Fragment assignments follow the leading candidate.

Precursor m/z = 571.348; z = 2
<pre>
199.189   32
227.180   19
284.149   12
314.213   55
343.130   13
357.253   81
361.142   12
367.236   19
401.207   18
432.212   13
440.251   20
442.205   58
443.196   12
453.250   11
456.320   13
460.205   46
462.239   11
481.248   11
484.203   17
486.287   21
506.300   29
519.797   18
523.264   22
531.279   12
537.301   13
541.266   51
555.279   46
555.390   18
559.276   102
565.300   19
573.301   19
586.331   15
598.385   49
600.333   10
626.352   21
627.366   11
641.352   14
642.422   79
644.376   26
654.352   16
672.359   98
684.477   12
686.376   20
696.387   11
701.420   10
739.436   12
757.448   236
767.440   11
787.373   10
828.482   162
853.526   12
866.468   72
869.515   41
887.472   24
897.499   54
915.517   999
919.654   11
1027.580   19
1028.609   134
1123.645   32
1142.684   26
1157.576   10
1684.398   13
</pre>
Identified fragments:
- y3 +LPK, 357.253
- y4 +V, 456.320
- y5 +V, 555.390
- y6 +S, 642.422
- y7 +D, 757.448
- y8 +A, 828.482
- y9 +S, 915.517
- y10 +L, 1028.609
- b2 +LL, 227.180
- b3 +S, 314.213
- b7, 686.376
- y7-H2O, 739.436
- y9-H2O, 897.499
- y10-NH3++, 506.300
- b4-H2O, 367.236
- b8-H2O, 767.440
- DSVV internal, 401.207
Assignment: LLSADSVVLPK (0.99)
Elemental formula: C52H92N12O16
Matched intensity: 63%
Backbone bonds with an ion: 8 of 10

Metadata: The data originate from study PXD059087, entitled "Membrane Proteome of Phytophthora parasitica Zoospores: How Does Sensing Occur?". The sample originates from Phytophthora nicotianae. Protein cleavage by trypsin. Instrument = timsTOF Pro.